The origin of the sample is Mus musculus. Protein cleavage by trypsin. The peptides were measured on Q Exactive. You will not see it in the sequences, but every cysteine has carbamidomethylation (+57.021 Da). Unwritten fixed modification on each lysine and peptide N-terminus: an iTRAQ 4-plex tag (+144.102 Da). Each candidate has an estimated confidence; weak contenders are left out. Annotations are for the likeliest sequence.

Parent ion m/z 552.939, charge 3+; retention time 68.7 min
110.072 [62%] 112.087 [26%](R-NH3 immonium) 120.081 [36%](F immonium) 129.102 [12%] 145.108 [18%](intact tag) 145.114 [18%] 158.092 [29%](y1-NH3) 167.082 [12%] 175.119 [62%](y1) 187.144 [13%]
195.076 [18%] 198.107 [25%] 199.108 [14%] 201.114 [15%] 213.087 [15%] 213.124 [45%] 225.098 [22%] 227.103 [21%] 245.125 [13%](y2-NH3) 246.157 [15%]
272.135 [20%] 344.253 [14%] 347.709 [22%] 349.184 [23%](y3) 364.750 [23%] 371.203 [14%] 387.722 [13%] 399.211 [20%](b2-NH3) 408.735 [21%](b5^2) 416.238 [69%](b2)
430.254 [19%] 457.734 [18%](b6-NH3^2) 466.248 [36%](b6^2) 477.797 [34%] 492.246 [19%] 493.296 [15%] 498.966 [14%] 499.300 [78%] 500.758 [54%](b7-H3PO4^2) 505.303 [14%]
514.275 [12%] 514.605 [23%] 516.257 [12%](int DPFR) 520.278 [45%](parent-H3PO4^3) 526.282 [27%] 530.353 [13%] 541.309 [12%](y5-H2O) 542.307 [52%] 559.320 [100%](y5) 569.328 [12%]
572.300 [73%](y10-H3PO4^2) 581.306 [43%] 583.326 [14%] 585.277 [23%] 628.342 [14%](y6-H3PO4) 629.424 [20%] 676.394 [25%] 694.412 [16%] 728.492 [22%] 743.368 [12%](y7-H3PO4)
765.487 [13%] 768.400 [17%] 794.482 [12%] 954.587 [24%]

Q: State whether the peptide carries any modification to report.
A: Yes, this peptide carries phosphorylation on S7.

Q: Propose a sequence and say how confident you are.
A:
#1 RDPFRDS[+79.9663]PLSSR | 99%

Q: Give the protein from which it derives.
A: Heat shock protein beta-8 (Hspb8, Q9JK92), residues 18 to 29.

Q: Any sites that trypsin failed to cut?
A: Missed cleavage count: 2; located after R1 and R5.

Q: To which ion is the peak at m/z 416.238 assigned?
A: m/z 416.238 = b2; the first 2 residues (RD), charge 1+.